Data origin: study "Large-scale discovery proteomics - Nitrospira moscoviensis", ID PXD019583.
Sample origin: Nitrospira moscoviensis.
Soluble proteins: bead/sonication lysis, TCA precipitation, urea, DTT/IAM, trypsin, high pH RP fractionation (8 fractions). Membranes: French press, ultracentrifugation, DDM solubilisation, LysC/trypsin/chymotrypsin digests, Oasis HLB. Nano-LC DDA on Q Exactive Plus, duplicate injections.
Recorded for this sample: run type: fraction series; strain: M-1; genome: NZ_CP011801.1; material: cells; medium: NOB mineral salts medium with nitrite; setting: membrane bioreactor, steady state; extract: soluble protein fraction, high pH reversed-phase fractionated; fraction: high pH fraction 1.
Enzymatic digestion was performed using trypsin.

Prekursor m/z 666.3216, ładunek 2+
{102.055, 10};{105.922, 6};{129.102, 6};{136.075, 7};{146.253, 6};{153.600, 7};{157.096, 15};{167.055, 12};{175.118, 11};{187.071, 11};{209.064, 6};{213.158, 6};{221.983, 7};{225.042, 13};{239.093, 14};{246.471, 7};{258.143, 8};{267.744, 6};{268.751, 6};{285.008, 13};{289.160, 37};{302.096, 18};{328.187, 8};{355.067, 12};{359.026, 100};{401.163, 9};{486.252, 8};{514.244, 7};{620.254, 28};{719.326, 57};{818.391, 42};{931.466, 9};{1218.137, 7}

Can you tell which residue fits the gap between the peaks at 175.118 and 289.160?
Spacing 114.042 -> asparagine (N), residue mass 114.043.

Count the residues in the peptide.
Its length is 12 residues.

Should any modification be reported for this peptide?
No modification to report.

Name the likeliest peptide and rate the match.
VGEDLVVSEDNR - 0.99

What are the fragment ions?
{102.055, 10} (imm E);{105.922, 6} (?);{129.102, 6} (a(2));{136.075, 7} (?);{146.253, 6} (?);{153.600, 7} (?);{157.096, 15} (b(2));{167.055, 12} (?);{175.118, 11} (y(1));{187.071, 11} (int GE);{209.064, 6} (?);{213.158, 6} (int LV);{221.983, 7} (?);{225.042, 13} (?);{239.093, 14} (?);{246.471, 7} (?);{258.143, 8} (a(3));{267.744, 6} (?);{268.751, 6} (?);{285.008, 13} (?);{289.160, 37} (y(2));{302.096, 18} (int GED);{328.187, 8} (?);{355.067, 12} (?);{359.026, 100} (?);{401.163, 9} (b(4));{486.252, 8} (a(5));{514.244, 7} (b(5));{620.254, 28} (y(5));{719.326, 57} (y(6));{818.391, 42} (y(7));{931.466, 9} (y(8));{1218.137, 7} (?)

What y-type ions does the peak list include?
y1, y2, y5, y6, y7 and y8.

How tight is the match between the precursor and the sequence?
Using the theoretical m/z of 666.3255, one obtains an error of -5.9 ppm.

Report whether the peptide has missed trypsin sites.
No, none.

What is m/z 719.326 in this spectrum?
The identity of the m/z 719.326 peak is y(6): the last 6 residues (VSEDNR), charge 1+.